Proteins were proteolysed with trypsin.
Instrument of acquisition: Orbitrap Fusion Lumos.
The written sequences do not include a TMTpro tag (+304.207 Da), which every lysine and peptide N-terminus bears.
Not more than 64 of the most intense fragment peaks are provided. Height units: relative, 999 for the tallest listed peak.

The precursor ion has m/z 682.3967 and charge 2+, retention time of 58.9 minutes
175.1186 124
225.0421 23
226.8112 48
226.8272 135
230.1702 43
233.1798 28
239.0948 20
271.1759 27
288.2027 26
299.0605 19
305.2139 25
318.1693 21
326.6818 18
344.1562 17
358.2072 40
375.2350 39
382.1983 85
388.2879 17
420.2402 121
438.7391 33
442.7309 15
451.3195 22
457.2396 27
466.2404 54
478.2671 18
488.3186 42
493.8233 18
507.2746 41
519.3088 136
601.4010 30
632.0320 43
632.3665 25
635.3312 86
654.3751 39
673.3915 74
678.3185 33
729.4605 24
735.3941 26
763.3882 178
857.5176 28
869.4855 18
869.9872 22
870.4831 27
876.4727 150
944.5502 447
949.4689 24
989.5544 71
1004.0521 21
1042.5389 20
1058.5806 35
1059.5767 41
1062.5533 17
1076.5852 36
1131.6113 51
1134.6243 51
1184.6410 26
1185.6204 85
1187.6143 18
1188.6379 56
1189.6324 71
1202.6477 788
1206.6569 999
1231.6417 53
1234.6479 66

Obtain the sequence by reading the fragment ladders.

A precursor at m/z 682.3967 with charge 2+ means a neutral mass of 1362.779 Da.

y series from the C-terminal end, starting value H2O + H+ (19.018):
y1 175.1186: +156.1008 = R
y2 288.2027: +113.0841 = L/I
y3 375.2350: +87.0323 = S
y4 488.3186: +113.0836 = L/I
y5 601.4010: +113.0824 = L/I
y6 729.4605: +128.0595 = Q
y7 857.5176: +128.0571 = Q
y8 944.5502: +87.0326 = S
Last y -> MH+ (whole peptide): 419.24 = D with the terminal +304.21

In the b series, reading runs from the N-terminus and begins at a proton (1.007):
b1 420.2402: +419.2329 = D with the terminal +304.21
b2 507.2746: +87.0344 = S
b3 635.3312: +128.0566 = Q
b4 763.3882: +128.0570 = Q
b5 876.4727: +113.0845 = L/I
b6 989.5544: +113.0817 = L/I
b7 1076.5852: +87.0308 = S
Gap between the last b ion and the whole peptide (MH+, less water): 269.19 = tentatively L/I + R, order unknown

DSQQLISLR matches; calculated mass 1362.779 Da. The ladders do not distinguish L from I.

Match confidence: 99%
Identified fragments:
* 175.1186 = y1
* 271.1759 = y2-NH3
* 288.2027 = y2
* 305.2139 = whole tag
* 344.1562 = SQQ internal
* 358.2072 = y3-NH3
* 375.2350 = y3
* 420.2402 = b1
* 457.2396 = SQQL internal
* 488.3186 = y4
* 507.2746 = b2
* 601.4010 = y5
* 635.3312 = b3
* 673.3915 = precursor-H2O++
* 729.4605 = y6
* 735.3941 = a4
* 763.3882 = b4
* 857.5176 = y7
* 876.4727 = b5
* 944.5502 = y8
* 989.5544 = b6
* 1058.5806 = b7-H2O
* 1059.5767 = b7-H2O isotope
* 1076.5852 = b7